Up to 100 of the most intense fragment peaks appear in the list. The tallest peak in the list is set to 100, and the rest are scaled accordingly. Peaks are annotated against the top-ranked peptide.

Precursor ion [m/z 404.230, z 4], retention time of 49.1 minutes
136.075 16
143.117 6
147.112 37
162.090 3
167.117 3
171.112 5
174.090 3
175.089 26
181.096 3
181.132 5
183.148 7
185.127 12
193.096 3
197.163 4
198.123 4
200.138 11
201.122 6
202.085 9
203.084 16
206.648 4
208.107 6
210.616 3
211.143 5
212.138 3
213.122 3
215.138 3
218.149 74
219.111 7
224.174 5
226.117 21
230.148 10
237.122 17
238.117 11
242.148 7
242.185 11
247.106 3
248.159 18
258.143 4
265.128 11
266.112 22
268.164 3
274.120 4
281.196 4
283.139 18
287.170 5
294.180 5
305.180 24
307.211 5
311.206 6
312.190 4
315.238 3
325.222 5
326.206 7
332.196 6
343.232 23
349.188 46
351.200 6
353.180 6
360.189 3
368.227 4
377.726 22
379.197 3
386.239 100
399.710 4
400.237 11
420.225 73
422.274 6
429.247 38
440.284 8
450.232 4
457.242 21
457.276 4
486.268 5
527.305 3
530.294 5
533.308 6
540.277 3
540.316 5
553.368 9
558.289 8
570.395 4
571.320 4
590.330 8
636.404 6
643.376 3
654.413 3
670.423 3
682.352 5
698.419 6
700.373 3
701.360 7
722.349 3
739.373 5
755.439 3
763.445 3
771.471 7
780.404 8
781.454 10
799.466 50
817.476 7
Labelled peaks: none made
Best candidate: no reliable match
Observed mass: 1612.891 Da

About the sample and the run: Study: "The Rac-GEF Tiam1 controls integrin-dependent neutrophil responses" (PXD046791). The sample is from Mus musculus. The sample: material: neutrophils; treatment: fMLP; bait GST-Rac1-G15A; extract: GST-Rac1-G15A pull-down, high-pH reversed-phase fractions. The digest was prepared with trypsin. Fragmentation by HCD; spectra measured on Orbitrap Fusion Lumos.